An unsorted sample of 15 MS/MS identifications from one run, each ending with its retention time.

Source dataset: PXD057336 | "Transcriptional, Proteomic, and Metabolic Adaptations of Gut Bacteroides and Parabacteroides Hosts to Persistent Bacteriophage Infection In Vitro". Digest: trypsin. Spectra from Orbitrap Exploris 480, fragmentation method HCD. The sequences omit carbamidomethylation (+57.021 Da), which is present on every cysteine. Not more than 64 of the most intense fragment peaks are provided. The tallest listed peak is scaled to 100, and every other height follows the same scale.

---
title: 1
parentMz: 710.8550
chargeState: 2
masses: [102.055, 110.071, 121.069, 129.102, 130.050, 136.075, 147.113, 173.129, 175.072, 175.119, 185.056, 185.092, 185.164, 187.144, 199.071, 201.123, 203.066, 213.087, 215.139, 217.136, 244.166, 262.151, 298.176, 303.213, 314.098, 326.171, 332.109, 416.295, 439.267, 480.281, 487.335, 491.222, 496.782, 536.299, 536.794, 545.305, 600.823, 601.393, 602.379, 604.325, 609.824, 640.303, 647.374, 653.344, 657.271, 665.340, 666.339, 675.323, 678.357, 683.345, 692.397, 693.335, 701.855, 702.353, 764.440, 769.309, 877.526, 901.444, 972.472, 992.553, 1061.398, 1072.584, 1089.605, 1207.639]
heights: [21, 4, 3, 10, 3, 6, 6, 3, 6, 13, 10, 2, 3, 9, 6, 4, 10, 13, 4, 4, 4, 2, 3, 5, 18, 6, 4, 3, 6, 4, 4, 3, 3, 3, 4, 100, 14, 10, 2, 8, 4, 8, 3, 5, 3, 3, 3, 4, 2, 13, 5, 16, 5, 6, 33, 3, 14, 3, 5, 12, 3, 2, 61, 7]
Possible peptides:
1) DSEPDIYNAIKR, probability 99%
Assignments: {"102.055": "imm(E)", "136.075": "imm(Y)", "175.072": "a2+", "175.119": "y1+", "185.056": "b2-H2O+", "185.092": "PD-CO internal", "203.066": "b2+", "213.087": "PD internal", "303.213": "y2+", "314.098": "b3-H2O+", "326.171": "PDI internal", "332.109": "b3+", "416.295": "y3+", "439.267": "y7++", "487.335": "y4+", "496.782": "y8++", "536.299": "y9-H2O++", "536.794": "y9-NH3++", "545.305": "y9++", "600.823": "y10-H2O++", "609.824": "y10++", "653.344": "y11++", "657.271": "b6+", "701.855": "prec-H2O++", "702.353": "prec-H2O++ isotope", "764.440": "y6+", "877.526": "y7+", "992.553": "y8+", "1072.584": "y9-NH3+", "1089.605": "y9+"}
RT (min): 57.3

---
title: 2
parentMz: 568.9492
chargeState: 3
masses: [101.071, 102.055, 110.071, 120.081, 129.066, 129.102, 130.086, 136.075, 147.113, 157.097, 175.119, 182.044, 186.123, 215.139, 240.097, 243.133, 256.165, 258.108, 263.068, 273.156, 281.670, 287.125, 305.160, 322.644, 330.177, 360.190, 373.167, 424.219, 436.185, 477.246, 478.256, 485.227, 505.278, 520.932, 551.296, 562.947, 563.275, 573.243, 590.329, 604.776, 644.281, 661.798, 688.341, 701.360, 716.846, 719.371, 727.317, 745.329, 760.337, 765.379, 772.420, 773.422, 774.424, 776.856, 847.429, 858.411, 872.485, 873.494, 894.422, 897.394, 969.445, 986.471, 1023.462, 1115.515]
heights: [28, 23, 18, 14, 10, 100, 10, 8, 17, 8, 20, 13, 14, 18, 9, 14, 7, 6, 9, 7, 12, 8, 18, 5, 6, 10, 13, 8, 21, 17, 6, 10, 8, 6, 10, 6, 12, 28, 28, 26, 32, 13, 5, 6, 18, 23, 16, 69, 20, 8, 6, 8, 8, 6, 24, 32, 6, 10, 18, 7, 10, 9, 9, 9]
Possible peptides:
1) SGKGFIEQLTAHCEK, probability 99%
Assignments: {"101.071": "imm(Q)", "102.055": "imm(E)", "110.071": "imm(H)", "120.081": "imm(F)", "129.102": "y1-H2O+", "130.086": "y1-NH3+", "147.113": "y1+", "186.123": "GK internal", "215.139": "LT internal", "240.097": "EQ-H2O internal", "243.133": "IE internal", "258.108": "EQ internal", "273.156": "b3+", "287.125": "y4++", "322.644": "y5++", "330.177": "b4+", "360.190": "b7++", "373.167": "y6++", "424.219": "b8++", "436.185": "y3+", "477.246": "b5+", "485.227": "y8-NH3++", "520.932": "y13+++", "562.947": "prec-H2O+++", "563.275": "prec-NH3+++", "573.243": "y4+", "590.329": "b6+", "644.281": "y5+", "688.341": "y11++", "701.360": "b7-H2O+", "716.846": "y12++", "719.371": "b7+", "727.317": "y6-H2O+", "745.329": "y6+", "847.429": "b8+", "858.411": "y7+", "969.445": "y8-NH3+", "986.471": "y8+", "1115.515": "y9+"}
RT (min): 50.8

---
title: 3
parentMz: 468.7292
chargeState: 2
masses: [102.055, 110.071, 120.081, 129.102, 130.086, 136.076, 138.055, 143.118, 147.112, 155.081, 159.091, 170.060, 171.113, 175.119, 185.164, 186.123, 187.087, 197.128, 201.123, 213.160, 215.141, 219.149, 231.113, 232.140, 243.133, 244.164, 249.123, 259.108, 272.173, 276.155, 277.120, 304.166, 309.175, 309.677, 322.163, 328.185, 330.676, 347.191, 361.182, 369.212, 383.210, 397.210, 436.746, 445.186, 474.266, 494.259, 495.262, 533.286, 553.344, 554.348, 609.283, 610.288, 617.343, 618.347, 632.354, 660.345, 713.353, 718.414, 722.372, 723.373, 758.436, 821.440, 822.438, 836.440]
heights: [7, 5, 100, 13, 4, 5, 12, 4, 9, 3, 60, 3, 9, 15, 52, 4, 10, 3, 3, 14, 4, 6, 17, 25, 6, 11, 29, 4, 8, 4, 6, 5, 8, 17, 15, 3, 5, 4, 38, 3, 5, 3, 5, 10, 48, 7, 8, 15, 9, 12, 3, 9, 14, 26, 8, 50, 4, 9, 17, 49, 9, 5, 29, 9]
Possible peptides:
1) EFWLEGR, probability 90%
Assignments: {"102.055": "a1+", "120.081": "imm(F)", "159.091": "imm(W)", "175.119": "y1+", "215.141": "LE-CO internal", "232.140": "y2+", "243.133": "LE internal", "249.123": "a2+", "259.108": "b2-H2O+", "277.120": "b2+", "322.163": "y5-NH3++", "330.676": "y5++", "361.182": "y3+", "445.186": "b3-H2O+", "474.266": "y4+", "660.345": "y5+"}
RT (min): 70.6

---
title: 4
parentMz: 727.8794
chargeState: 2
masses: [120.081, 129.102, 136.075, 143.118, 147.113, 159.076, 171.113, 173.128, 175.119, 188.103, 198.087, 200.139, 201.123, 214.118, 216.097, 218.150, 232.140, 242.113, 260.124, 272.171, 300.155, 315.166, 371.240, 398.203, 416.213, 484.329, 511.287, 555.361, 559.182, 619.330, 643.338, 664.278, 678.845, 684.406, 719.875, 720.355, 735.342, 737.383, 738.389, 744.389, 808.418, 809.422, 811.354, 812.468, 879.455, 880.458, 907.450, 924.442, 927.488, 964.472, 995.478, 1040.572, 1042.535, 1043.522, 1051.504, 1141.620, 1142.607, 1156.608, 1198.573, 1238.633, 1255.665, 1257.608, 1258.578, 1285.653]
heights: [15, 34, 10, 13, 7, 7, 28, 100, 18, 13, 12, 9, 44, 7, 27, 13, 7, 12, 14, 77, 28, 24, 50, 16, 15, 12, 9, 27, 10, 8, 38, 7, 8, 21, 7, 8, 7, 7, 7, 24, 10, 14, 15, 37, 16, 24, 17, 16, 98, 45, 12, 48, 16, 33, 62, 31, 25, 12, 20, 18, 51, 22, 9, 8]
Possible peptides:
1) VAELYAAFEKDAK, probability 99%
Assignments: {"120.081": "imm(F)", "129.102": "y1-H2O+", "136.075": "imm(Y)", "143.118": "a2+", "147.113": "y1+", "171.113": "b2+", "200.139": "y2-H2O+", "201.123": "y2-NH3+", "218.150": "y2+", "300.155": "b3+", "315.166": "y3-H2O+", "720.355": "y6-NH3+", "737.383": "y6+", "808.418": "y7+", "879.455": "y8+"}
RT (min): 62.5

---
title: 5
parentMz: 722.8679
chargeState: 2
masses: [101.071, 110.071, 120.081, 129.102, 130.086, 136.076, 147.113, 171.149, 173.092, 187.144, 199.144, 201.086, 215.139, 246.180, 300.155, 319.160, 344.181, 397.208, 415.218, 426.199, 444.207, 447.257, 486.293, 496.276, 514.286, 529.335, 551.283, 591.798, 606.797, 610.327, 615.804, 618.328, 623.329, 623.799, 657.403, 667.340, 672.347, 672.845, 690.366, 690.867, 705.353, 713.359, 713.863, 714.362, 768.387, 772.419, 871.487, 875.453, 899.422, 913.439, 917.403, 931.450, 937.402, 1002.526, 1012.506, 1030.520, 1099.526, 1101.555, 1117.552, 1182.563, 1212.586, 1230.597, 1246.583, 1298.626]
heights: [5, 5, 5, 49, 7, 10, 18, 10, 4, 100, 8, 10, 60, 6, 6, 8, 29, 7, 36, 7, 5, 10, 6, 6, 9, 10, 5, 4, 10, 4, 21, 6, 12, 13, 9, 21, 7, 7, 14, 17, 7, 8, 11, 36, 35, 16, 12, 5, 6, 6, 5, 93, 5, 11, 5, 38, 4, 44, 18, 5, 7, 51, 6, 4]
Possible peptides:
1) TLEAVYTGYKGDK, probability 99%
Assignments: {"129.102": "y1-H2O+", "130.086": "y1-NH3+", "136.076": "imm(Y)", "147.113": "y1+", "187.144": "a2+", "215.139": "b2+", "300.155": "EAV internal", "319.160": "y3+", "344.181": "b3+", "397.208": "b4-H2O+", "415.218": "b4+", "447.257": "y4+", "486.293": "a5+", "496.276": "b5-H2O+", "514.286": "b5+", "551.283": "y10++", "606.797": "y11-H2O++", "615.804": "y11++", "667.340": "y6+", "672.347": "y12++", "672.845": "y12++ isotope", "713.863": "prec-H2O++", "714.362": "prec-NH3++", "768.387": "y7+", "913.439": "y8-H2O+", "931.450": "y8+", "1012.506": "y9-H2O+", "1030.520": "y9+", "1101.555": "y10+", "1212.586": "y11-H2O+", "1230.597": "y11+", "1298.626": "b12+"}
Looks chimeric with: EAKDMVDGAPSVVK [z=2] - b2+ 201.086, y2+ 246.180, b4+ 444.207, y5+ 529.335, y8+ 772.419, y9+ 871.487, b9+ 917.403, y10+ 1002.526, y11+ 1117.552
RT (min): 48.2

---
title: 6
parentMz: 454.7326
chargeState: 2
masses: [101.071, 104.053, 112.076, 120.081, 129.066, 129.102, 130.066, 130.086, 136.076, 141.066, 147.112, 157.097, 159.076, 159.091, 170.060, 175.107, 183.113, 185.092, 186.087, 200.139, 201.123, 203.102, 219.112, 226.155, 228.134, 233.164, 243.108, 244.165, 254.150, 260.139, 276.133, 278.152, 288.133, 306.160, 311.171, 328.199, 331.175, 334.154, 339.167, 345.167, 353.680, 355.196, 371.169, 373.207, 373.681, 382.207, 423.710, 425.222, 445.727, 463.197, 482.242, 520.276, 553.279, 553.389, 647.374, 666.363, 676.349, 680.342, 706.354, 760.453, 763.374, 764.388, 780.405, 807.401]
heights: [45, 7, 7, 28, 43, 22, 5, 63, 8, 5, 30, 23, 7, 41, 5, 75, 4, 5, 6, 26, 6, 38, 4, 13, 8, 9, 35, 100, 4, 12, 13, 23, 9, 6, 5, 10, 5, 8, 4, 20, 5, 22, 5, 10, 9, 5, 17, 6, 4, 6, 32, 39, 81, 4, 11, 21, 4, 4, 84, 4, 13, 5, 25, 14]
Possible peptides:
1) GANIAGFMK, probability 90%
Assignments: {"101.071": "a2+", "104.053": "imm(M)", "120.081": "imm(F)", "129.066": "b2+", "129.102": "y1-H2O+", "130.086": "y1-NH3+", "147.112": "y1+", "243.108": "b3+", "276.133": "AGF internal", "278.152": "y2+", "339.167": "b4-NH3+", "425.222": "y3+", "445.727": "prec-H2O++", "482.242": "y4+", "553.279": "y5+", "666.363": "y6+", "763.374": "y7-NH3+", "780.405": "y7+"}
Looks chimeric with: TTWFEPK [z=2] - b2+ 203.102, y2+ 244.165, y3+ 373.207, y4+ 520.276, y5+ 706.354, y6+ 807.401
RT (min): 57.1

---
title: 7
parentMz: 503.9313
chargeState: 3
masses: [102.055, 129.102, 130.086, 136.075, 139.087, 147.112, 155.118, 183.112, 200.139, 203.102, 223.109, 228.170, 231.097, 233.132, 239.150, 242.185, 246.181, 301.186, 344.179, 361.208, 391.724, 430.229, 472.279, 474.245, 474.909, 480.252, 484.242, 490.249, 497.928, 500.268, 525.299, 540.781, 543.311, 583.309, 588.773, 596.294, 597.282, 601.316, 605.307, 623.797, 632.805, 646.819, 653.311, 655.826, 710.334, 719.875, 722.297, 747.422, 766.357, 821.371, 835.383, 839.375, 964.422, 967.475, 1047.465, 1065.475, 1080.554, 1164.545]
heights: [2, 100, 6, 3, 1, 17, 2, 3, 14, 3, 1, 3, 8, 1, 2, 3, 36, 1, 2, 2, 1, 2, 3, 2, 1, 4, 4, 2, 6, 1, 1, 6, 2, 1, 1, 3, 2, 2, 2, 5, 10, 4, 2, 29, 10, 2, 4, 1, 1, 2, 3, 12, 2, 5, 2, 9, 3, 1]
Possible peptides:
1) AKTEIKEGYEDVK, probability 99%
Assignments: {"102.055": "imm(E)", "129.102": "y1-H2O+", "130.086": "y1-NH3+", "136.075": "imm(Y)", "147.112": "y1+", "183.112": "b2-NH3+", "200.139": "b2+", "203.102": "TE-CO internal", "228.170": "y2-H2O+", "231.097": "TE internal", "242.185": "IK internal", "246.181": "y2+", "301.186": "b3+", "344.179": "y3-NH3+", "361.208": "y3+", "391.724": "b7-H2O++", "430.229": "b4+", "472.279": "KTEI internal", "480.252": "y12+++", "484.242": "y8++", "490.249": "y4+", "497.928": "prec-H2O+++", "500.268": "EIKE internal", "525.299": "b5-H2O+", "540.781": "y9++", "543.311": "b5+", "596.294": "y10-H2O++", "605.307": "y10++", "623.797": "b11-H2O++", "632.805": "b11++", "646.819": "y11-H2O++", "653.311": "y5+", "655.826": "y11++", "710.334": "y6+", "719.875": "y12++", "821.371": "y7-H2O+", "839.375": "y7+", "967.475": "y8+", "1080.554": "y9+"}
RT (min): 35.8

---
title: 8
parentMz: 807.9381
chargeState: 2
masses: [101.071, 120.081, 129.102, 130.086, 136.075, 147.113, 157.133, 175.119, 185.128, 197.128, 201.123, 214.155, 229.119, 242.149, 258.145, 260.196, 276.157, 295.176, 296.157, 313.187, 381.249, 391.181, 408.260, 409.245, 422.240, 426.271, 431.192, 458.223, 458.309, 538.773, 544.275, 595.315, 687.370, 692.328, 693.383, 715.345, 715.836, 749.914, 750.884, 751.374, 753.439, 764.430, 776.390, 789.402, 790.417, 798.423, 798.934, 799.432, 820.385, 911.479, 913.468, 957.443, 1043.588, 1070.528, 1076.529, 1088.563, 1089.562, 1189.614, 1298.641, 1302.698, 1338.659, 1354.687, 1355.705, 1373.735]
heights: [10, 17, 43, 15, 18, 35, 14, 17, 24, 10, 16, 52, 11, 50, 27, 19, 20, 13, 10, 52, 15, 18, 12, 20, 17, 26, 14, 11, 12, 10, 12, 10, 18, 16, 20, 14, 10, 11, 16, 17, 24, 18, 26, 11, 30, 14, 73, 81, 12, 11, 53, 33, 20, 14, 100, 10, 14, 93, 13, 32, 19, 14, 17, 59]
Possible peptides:
1) QIAILYCGTHGLLR, probability 99%
Assignments: {"101.071": "a1+", "136.075": "imm(Y)", "175.119": "y1+", "214.155": "a2+", "242.149": "b2+", "295.176": "b3-H2O+", "296.157": "b3-NH3+", "313.187": "b3+", "408.260": "b4-H2O+", "409.245": "b4-NH3+", "426.271": "b4+", "458.309": "y4+", "538.773": "y9++", "595.315": "y10++", "687.370": "y12++", "753.439": "y7+", "798.934": "prec-H2O++", "799.432": "prec-NH3++", "913.468": "y8+", "1076.529": "y9+", "1189.614": "y10+", "1302.698": "y11+", "1373.735": "y12+"}
Looks chimeric with: IAMDLLHQGMIDEK [z=2] - y1+ 147.113, b2+ 185.128, y2+ 276.157, y3+ 391.181, y6+ 692.328, y7+ 820.385, y8+ 957.443, y9+ 1070.528, y11+ 1298.641, b12+ 1338.659
RT (min): 73.8

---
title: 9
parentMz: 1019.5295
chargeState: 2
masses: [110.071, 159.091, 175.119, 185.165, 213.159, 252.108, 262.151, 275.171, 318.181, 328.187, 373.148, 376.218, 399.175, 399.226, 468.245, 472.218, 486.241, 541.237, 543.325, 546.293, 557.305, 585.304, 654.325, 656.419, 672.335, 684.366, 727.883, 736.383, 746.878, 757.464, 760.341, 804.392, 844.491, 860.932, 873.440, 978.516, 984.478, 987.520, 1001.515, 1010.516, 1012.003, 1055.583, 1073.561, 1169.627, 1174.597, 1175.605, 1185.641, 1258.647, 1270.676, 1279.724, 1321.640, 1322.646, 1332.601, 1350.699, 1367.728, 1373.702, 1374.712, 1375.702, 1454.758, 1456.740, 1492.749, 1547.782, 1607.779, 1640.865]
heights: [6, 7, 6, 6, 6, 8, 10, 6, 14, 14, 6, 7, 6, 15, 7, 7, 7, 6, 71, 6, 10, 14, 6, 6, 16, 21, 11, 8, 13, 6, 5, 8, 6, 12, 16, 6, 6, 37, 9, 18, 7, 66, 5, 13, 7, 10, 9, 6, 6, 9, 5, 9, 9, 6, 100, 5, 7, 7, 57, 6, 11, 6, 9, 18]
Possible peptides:
1) VLNAWSPTNPNSTIPALSR, probability 90%
Assignments: {"159.091": "imm(W)", "175.119": "y1+", "185.165": "a2+", "213.159": "b2+", "262.151": "y2+", "399.226": "STIP internal", "472.218": "WSPT internal", "543.325": "y5+", "654.325": "b6-NH3+", "684.366": "y13++", "727.883": "y14++", "757.464": "y7+", "844.491": "y8+", "1055.583": "y10+", "1169.627": "y11+", "1270.676": "y12+", "1350.699": "y13-NH3+", "1367.728": "y13+", "1454.758": "y14+"}
Looks chimeric with: FGILDGLM(+15.99)TTVHSTTATQK [z=2] - y2+ 275.171, b3+ 318.181, y3+ 376.218, b5+ 546.293, y7+ 736.383, y8+ 873.440, y10+ 1073.561, y12+ 1321.640
RT (min): 90.3

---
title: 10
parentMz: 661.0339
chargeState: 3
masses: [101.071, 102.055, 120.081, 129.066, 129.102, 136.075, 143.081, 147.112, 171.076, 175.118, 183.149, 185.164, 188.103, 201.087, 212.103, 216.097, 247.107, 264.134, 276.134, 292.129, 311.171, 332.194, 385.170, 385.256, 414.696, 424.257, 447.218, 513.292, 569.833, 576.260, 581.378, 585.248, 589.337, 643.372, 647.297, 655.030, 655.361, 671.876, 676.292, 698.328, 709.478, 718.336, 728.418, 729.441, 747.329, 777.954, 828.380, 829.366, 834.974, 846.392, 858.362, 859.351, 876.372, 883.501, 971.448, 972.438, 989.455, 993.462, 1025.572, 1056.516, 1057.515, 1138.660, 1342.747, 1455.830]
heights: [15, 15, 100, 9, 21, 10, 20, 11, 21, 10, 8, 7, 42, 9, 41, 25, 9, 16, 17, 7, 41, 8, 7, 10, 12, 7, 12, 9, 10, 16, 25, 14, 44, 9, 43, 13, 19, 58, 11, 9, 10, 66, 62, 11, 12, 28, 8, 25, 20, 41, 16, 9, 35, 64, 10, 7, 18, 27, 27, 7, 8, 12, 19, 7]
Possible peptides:
1) NTPNVIGFLGGSDKPVPLR, probability 99%
Assignments: {"120.081": "imm(F)", "175.118": "y1+", "188.103": "a2+", "212.103": "PN internal", "216.097": "b2+", "311.171": "PNV internal", "385.256": "y3+", "424.257": "PNVI internal", "513.292": "y10++", "569.833": "y11++", "581.378": "y5+", "589.337": "y17+++", "643.372": "y12++", "655.030": "prec-H2O+++", "655.361": "prec-NH3+++", "671.876": "y13++", "709.478": "y6+", "728.418": "y14++", "777.954": "y15++", "834.974": "y16++", "883.501": "y17++", "1025.572": "y10+", "1138.660": "y11+", "1342.747": "y13+", "1455.830": "y14+"}
Looks chimeric with: QYPSEAAELFQAAEDNAK [z=3] - y1+ 147.112, b2+ 292.129, y3+ 332.194, y4+ 447.218, y5+ 576.260, y6+ 647.297, b6+ 676.292, y7+ 718.336, b7+ 747.329, y8+ 846.392, b8+ 876.372, b9+ 989.455, y9+ 993.462
RT (min): 86.1

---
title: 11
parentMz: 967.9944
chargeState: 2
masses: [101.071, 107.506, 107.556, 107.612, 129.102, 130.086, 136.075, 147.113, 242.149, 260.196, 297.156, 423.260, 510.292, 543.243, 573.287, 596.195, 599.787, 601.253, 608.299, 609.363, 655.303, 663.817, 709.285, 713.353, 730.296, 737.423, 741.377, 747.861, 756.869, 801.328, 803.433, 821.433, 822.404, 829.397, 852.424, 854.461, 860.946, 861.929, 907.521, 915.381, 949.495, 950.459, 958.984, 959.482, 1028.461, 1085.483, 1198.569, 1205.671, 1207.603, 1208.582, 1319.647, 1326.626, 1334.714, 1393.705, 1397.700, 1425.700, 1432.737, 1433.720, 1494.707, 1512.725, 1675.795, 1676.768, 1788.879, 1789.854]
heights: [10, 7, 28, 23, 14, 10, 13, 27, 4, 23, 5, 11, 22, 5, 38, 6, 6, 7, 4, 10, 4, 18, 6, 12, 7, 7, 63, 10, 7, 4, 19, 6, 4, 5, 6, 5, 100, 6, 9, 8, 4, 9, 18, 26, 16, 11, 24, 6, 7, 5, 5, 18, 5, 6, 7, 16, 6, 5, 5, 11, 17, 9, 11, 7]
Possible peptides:
1) VDDRDEANLGLQVSYIK, probability 99%
Assignments: {"101.071": "imm(Q)", "129.102": "y1-H2O+", "130.086": "y1-NH3+", "136.075": "imm(Y)", "147.113": "y1+", "242.149": "LQ internal", "260.196": "y2+", "423.260": "y3+", "510.292": "y4+", "543.243": "b10++", "599.787": "b11++", "601.253": "b5+", "609.363": "y5+", "655.303": "b12-NH3++", "663.817": "b12++", "713.353": "b13++", "730.296": "b6+", "737.423": "y6+", "747.861": "b14-H2O++", "756.869": "b14++", "801.328": "b7+", "803.433": "y14++", "829.397": "b15-H2O++", "852.424": "y15-NH3++", "860.946": "y15++", "907.521": "y8+", "915.381": "b8+", "958.984": "prec-H2O++", "959.482": "prec-NH3++", "1028.461": "b9+", "1085.483": "b10+", "1198.569": "b11+", "1326.626": "b12+", "1334.714": "y12+", "1397.700": "a13+", "1425.700": "b13+", "1432.737": "y13-NH3+", "1494.707": "b14-H2O+", "1512.725": "b14+", "1675.795": "b15+", "1788.879": "b16+"}
RT (min): 71.9

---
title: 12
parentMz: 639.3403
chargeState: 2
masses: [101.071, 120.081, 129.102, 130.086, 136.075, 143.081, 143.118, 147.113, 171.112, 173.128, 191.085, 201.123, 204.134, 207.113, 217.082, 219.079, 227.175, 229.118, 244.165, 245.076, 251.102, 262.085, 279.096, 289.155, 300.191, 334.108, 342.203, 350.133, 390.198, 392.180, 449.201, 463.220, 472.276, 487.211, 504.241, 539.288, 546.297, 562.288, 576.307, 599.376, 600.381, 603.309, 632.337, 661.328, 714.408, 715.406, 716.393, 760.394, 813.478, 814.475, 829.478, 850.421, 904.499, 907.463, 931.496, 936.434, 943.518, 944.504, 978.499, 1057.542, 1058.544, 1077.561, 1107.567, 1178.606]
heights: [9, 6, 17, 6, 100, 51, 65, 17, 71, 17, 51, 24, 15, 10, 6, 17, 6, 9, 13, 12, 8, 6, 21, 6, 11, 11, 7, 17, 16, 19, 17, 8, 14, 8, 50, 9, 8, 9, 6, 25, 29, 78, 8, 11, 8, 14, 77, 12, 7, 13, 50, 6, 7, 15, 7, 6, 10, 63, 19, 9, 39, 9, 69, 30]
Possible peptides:
1) VAYDLLVNGEGK, probability 99%
Assignments: {"129.102": "y1-H2O+", "130.086": "y1-NH3+", "136.075": "imm(Y)", "143.118": "a2+", "147.113": "y1+", "171.112": "b2+", "201.123": "DL-CO internal", "204.134": "y2+", "227.175": "LL internal", "229.118": "DL internal", "251.102": "YD-CO internal", "279.096": "YD internal", "342.203": "DLL internal", "350.133": "AYD internal", "390.198": "y4+", "392.180": "YDL internal", "449.201": "b4+", "463.220": "AYDL internal", "487.211": "y5-NH3+", "504.241": "y5+", "562.288": "b5+", "603.309": "y6+", "716.393": "y7+", "829.478": "y8+", "944.504": "y9+", "1107.567": "y10+", "1178.606": "y11+"}
RT (min): 66.8

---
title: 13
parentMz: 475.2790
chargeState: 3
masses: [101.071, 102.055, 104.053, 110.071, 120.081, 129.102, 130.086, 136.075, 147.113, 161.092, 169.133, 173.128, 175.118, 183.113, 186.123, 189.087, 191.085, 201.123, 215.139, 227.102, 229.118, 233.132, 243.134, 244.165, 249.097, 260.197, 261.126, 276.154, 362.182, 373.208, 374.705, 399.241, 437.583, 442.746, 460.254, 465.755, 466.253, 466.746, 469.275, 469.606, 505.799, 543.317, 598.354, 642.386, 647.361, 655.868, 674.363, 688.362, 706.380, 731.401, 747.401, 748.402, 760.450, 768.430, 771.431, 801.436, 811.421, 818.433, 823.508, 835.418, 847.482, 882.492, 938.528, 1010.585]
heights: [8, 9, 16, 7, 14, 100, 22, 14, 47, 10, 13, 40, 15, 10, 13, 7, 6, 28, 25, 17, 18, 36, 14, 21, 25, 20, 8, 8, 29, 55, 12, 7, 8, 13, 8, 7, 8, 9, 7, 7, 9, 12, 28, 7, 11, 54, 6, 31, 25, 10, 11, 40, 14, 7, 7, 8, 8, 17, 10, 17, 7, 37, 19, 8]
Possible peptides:
1) LDGKKPEIGIPEK, probability 99%
Assignments: {"102.055": "imm(E)", "129.102": "y1-H2O+", "130.086": "y1-NH3+", "147.113": "y1+", "201.123": "a2+", "229.118": "b2+", "276.154": "y2+", "373.208": "y3+", "399.241": "y11+++", "437.583": "y12+++", "469.275": "prec-H2O+++", "469.606": "prec-H2O+++ isotope", "505.799": "y9++", "543.317": "y5+", "598.354": "y11++", "647.361": "y12-NH3++", "655.868": "y12++", "768.430": "b7+", "882.492": "y8+", "938.528": "b9+", "1010.585": "y9+"}
RT (min): 43.7

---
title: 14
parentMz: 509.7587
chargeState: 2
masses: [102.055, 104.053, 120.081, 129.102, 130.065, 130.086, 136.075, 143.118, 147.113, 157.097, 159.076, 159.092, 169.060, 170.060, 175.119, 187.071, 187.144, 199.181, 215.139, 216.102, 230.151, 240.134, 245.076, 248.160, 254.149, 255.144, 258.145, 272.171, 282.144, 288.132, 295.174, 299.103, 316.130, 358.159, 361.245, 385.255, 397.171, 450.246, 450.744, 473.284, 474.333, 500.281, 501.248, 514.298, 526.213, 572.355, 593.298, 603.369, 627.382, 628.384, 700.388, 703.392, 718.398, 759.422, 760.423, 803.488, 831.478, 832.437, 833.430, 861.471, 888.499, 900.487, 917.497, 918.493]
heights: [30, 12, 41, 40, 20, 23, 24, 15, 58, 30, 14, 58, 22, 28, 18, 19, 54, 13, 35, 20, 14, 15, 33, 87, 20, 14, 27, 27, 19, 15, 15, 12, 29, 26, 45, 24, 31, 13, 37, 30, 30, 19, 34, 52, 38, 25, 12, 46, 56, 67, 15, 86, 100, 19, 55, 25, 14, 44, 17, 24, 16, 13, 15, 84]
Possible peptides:
1) WEMVGQLR, probability 99%
Assignments: {"102.055": "imm(E)", "104.053": "imm(M)", "159.092": "imm(W)", "175.119": "y1+", "288.132": "a2+", "316.130": "b2+", "473.284": "y4+", "501.248": "prec-NH3++", "572.355": "y5+", "703.392": "y6+", "832.437": "y7+"}
Looks chimeric with: EGLDEIITK [z=2] - y1+ 147.113, b2+ 187.071, y2+ 248.160, y3+ 361.245, y4+ 474.333, y5+ 603.369, y6+ 718.398, y7+ 831.478, y8+ 888.499
RT (min): 64.7

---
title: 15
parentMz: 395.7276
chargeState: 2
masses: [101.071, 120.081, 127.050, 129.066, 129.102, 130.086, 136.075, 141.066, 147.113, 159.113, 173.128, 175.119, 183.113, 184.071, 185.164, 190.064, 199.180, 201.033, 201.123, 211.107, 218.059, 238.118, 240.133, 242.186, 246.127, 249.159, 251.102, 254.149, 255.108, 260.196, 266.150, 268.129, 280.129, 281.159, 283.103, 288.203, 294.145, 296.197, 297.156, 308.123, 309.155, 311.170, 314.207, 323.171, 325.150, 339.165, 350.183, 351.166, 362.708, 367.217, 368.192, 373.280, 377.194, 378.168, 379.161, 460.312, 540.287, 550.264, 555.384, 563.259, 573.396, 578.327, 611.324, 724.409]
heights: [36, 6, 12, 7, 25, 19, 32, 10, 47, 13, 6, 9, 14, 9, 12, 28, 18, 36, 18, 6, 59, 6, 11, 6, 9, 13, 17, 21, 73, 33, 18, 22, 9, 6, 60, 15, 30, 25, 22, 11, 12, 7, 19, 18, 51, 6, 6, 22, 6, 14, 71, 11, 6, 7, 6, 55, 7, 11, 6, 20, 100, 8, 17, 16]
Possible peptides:
1) GCLSLLK, probability 99%
Assignments: {"129.102": "y1-H2O+", "130.086": "y1-NH3+", "147.113": "y1+", "190.064": "a2+", "218.059": "b2+", "242.186": "y2-H2O+", "260.196": "y2+", "296.197": "LSL-H2O internal", "314.207": "LSL internal", "367.217": "y6++", "373.280": "y3+", "460.312": "y4+", "555.384": "y5-H2O+", "573.396": "y5+"}
RT (min): 55.0